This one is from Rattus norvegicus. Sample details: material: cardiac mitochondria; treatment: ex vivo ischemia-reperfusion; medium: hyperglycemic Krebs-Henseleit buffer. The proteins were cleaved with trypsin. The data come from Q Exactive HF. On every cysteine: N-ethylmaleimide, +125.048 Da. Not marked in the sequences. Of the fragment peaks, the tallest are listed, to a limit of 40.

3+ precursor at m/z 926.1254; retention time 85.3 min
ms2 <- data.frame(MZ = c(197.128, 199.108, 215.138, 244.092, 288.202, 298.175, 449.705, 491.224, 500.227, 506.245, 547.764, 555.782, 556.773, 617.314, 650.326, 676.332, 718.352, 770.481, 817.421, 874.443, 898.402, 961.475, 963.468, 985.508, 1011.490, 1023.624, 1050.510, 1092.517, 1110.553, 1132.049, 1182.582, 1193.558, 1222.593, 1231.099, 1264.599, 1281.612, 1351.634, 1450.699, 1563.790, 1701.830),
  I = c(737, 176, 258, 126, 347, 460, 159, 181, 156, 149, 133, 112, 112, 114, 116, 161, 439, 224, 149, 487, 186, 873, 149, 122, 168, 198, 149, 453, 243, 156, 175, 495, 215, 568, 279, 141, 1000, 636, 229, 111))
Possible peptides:
* LTTPTYGDLNHLVSATMSGVTTCLR | 0.99
Mods: only the fixed ones
Molecular formula: C119H194N32O40S2
Calculated monoisotopic mass: 2775.3572 Da
Precursor mass error: -1.0 ppm
Explained intensity: 74%
Bond coverage: 16 of 24
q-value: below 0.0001
Measured neutral mass: 2775.354 Da
Order taken from the database: L1-T2, P4-T5, G7-H11, T22-C23, L24-R25
Peak assignments: 197.13: b2-H2O; 199.11: internal TP; 215.14: b2; 288.20: y2; 298.18: b3-H2O; 617.31: y4; 718.35: y5; 817.42: y6; 874.44: y7; 961.48: y8; 1050.51: y19 2+; 1092.52: y9; 1132.05: y20 2+; 1193.56: y10; 1222.59: y22-NH3 2+; 1231.10: y22 2+; 1264.60: y11; 1281.61: y23 2+; 1351.63: y12; 1450.70: y13; 1563.79: y14